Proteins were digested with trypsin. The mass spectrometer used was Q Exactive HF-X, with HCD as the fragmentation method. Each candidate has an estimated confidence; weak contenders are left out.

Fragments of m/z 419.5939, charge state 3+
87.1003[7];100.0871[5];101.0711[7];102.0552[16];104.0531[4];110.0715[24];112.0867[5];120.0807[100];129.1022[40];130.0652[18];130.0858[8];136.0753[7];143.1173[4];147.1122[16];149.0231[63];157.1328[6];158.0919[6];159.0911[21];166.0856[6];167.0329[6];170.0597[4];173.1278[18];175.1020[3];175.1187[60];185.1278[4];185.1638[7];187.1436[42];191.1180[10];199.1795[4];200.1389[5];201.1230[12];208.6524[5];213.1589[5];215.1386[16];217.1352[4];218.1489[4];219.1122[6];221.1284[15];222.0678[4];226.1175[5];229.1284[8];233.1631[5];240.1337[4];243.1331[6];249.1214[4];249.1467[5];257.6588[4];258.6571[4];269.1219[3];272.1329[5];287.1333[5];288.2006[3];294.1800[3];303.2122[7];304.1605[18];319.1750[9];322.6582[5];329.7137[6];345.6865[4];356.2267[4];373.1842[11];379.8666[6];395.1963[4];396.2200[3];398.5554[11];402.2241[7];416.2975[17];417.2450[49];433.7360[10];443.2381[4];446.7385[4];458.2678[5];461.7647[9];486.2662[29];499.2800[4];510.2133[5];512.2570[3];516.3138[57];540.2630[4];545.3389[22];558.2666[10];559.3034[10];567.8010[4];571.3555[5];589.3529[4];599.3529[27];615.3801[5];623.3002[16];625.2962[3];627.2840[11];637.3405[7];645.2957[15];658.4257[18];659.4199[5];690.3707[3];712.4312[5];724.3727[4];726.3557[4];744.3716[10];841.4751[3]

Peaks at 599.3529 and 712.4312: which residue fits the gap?
That is a gap of 113.0783, so it matches leucine or isoleucine (L/I) (residue mass 113.0841).

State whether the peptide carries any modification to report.
Yes, record deamidation on Q10.

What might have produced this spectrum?
LFPGLAIKIQ(deam)R
Assignment confidence: 0.95

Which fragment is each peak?
ion	m/z
y_1	175.1187
y_2	304.1605
y_3	417.2450
y_4	545.3389
y_5	658.4257
y_5^2	329.7137
b_6	599.3529
b_7	712.4312
y_1-NH3	158.0919
y_2-NH3	287.1333
a_2	233.1631
a_6	571.3555
imm R-NH3	112.0867
imm F	120.0807

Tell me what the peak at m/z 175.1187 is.
You are looking at y_1 at m/z 175.1187, which corresponds to the last residue (R), charge 1+.

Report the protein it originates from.
Kinesin-like protein KIF2C (KIF2C, Q99661), residues 11 to 21.

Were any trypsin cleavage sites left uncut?
Missed cleavage count: 1; located after K8.